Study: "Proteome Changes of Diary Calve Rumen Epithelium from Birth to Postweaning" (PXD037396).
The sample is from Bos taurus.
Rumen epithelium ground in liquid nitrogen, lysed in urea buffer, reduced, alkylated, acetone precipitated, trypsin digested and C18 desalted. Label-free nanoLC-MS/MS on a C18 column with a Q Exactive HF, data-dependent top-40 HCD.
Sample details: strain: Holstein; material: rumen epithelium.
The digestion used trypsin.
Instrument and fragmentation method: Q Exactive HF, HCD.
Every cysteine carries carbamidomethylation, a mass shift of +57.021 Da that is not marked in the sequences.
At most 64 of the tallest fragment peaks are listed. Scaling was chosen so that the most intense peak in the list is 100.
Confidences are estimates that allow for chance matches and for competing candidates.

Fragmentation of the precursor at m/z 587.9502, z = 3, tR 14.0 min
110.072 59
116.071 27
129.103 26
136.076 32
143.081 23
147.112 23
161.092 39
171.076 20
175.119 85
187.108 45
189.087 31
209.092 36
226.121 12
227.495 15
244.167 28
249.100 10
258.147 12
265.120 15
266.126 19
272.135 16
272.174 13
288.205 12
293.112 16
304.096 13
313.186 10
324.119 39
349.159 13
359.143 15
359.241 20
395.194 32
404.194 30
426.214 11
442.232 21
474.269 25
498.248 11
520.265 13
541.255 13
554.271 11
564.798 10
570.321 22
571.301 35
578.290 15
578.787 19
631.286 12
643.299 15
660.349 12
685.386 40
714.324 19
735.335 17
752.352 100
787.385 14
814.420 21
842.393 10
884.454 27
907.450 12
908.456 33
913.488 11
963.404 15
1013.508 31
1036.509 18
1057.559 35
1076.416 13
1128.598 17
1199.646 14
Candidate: STGDMAAAGSVEPSKEPK, probability 0.99
Modifications: none
Elemental formula: C72H120N20O29S
Calculated mass: 1760.8251 Da
Mass error: +2.1 ppm
Protein match: Tight junction protein 2 (TJP2, A0A3Q1NJS7)
Residues: 445-462
Neutral mass: 1760.829 Da
Marked peaks: 129.103 -> y1-18 | 147.112 -> y1 | 161.092 -> a2 | 171.076 -> b2-18 | 187.108 -> y3^2 | 189.087 -> b2 | 244.167 -> y2 | 304.096 -> internal-GDM | 313.186 -> internal-PSK | 442.232 -> internal-EPSK | 520.265 -> y10-18^2 | 564.798 -> y11^2 | 570.321 -> y5-18 | 571.301 -> y5-17 | 685.386 -> y6 | 787.385 -> y16^2 | 814.420 -> y7 | 913.488 -> y8 | 1057.559 -> y10 | 1128.598 -> y11 | 1199.646 -> y12